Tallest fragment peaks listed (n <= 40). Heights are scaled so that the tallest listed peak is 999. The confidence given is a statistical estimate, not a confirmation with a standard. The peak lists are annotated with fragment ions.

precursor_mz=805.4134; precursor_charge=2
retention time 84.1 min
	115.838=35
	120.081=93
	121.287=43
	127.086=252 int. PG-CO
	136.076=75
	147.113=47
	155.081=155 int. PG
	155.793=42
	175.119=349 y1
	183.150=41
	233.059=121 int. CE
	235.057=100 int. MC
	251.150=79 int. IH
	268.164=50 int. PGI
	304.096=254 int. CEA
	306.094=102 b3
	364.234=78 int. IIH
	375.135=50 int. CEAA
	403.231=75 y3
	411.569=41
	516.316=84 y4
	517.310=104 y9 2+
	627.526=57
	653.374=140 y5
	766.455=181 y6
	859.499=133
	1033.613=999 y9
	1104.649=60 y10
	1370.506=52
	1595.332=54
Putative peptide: AMCEAAPGIIHLLDR
Probability correct: 99%
Other contenders: n/a
Modifications: none; Formula: C69H116N20O20S2; Monoisotopic mass: 1608.8116 Da; Mass error: +0.4 ppm; Intensity explained: 82%; Bonds covered: 8 of 14; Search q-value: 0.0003; Taxon: Priestia megaterium; Neutral mass: 1608.812 Da

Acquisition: Species: Priestia megaterium NBRC 15308 = ATCC 14581. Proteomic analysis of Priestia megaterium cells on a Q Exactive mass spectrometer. Recorded for this sample: strain: NBRC 15308 (ATCC 14581). Peptides were produced with trypsin as the protease. Measured on Q Exactive.